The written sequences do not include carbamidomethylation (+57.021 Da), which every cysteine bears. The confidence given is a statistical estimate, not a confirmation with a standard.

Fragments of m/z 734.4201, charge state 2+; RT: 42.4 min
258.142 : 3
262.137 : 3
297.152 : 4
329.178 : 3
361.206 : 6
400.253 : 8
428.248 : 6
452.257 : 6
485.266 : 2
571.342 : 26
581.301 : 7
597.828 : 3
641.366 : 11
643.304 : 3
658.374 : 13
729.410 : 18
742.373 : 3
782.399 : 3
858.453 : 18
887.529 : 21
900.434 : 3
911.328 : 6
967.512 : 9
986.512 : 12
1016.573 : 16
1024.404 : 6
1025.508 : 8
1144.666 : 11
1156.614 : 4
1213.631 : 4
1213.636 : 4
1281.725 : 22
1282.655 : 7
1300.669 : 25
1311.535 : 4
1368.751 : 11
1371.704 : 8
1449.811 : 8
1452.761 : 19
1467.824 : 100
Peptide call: VSHKEPEILIFR
Chance of being right: 0.90
Mods: none
Chemical formula: C68H110N18O18
Monoisotopic mass: 1466.8245 Da
Precursor mass error: +0.7 ppm
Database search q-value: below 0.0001
Assigned peaks: 452.257 -> b4; 581.301 -> b5; 641.366 -> y10(2+); 887.529 -> y7; 1016.573 -> y8; 1144.666 -> y9; 1281.725 -> y10; 1368.751 -> y11; 1467.824 -> precursor

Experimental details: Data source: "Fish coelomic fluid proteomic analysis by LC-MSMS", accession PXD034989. Proteolytic enzyme: trypsin. Spectrometer: timsTOF Pro.